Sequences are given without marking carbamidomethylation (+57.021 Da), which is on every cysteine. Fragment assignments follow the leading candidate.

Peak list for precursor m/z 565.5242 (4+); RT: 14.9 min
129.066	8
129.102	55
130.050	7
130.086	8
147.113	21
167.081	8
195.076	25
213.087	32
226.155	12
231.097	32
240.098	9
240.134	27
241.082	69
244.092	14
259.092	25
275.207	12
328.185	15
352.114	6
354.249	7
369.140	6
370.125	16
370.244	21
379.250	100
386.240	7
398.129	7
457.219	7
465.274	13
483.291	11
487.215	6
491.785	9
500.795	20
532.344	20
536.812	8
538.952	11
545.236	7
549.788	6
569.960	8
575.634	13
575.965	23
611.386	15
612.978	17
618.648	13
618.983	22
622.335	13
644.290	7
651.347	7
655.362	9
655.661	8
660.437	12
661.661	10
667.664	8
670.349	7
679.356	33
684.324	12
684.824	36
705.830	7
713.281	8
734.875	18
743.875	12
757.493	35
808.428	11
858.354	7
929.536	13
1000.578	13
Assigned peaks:
int GA: 129.066
y1-H2O: 129.102
y1-NH3: 130.086
y1: 147.113
int DP: 213.087
int PK: 226.155
a2: 231.097
b2-H2O: 241.082
int EGG: 244.092
b2: 259.092
y2: 275.207
int PKK: 354.249
b3-H2O: 370.125
y6-H2O++: 370.244
y6++: 379.250
y3-H2O: 386.240
y8++: 465.274
int PKKE: 483.291
y9-H2O++: 491.785
y9++: 500.795
y4: 532.344
y16+++: 538.952
int PKKEK: 611.386
y12++: 622.335
y5: 660.437
y19+++: 667.664
y14-H2O++: 670.349
y14++: 679.356
y15-H2O++: 734.875
y15++: 743.875
y6: 757.493
y8: 929.536
y9: 1000.578
First choice: EEEEQKEGGDGAAGDPKKEKK
P(correct): 0.99
Formula: C92H151N27O39
Precursor error: +0.6 ppm
Share of listed intensity explained: 66%
Source protein: 28 kDa heat- and acid-stable phosphoprotein (PDAP1, Q13442)
Residues: 36-56
Species: Homo sapiens
Neutral mass: 2258.068 Da
Order not fixed by the main ion series: E3-Q5, D10-A12, G14-D15, K18-E19

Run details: In terms of species, the sample is from Homo sapiens. Sample details: clinical group: histologically normal; time: fetal; material: gut; extract: basic reversed-phase peptide fractionation; method: basic reversed-phase fractionation, LTQ Orbitrap Elite; fraction: 16. The proteins were cleaved with trypsin. Fragmentation used: HCD.